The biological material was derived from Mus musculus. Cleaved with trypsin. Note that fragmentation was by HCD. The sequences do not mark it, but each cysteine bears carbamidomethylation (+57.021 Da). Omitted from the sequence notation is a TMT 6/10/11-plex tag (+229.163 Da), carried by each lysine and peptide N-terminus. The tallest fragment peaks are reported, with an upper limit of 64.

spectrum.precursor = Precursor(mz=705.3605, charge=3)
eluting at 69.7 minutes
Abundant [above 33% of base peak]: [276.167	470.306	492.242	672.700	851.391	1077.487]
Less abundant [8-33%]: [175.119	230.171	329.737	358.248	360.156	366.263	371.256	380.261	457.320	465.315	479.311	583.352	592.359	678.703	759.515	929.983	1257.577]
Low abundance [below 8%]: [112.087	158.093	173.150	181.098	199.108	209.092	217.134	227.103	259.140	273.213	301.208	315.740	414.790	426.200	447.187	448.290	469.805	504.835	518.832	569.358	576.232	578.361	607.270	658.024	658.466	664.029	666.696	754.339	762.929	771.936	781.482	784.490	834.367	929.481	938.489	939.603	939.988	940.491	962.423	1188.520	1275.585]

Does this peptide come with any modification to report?
Yes, it has phosphorylation on T5.

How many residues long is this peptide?
Peptide length = 14 residues.

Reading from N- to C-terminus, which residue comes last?
Arginine (R).

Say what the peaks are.
y1 +R 175.119 | y2 +T 276.167 | y4 +SE 492.242 | y5 +D 607.270 | y6 +F 754.339 | y7 +P 851.391 | y7^2 426.200 | y9 +PE 1077.487 | b1 +A 301.208 | b2 +K 658.466 | b2^2 329.737 | b3 +T 759.515 | b3^2 380.261 | y1-NH3 158.093 | y2-NH3 259.140 | y7-NH3 834.367 | y8-H2O 962.423 | y11-H3PO4 1257.577 | b3-H2O^2 371.256 | b5-H3PO4 939.603 | b5-H3PO4^2 470.306 | b6-H3PO4^2 518.832 | b7-H3PO4^2 583.352 | b10-H3PO4^2 762.929 | a1 273.213 | parent-H3PO4^3 672.700 | internal TP-H2O 181.098 | internal TP 199.108 | internal PE-H2O 209.092 | internal PE 227.103 | internal PFD 360.156 | internal PFDS 447.187 | internal PFDSE 576.232 | immonium R-NH3 112.087 | cleaved tag 230.171

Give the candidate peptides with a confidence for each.
AKTPT[Phospho]PEPFDSETR
Confidence: secure, 98%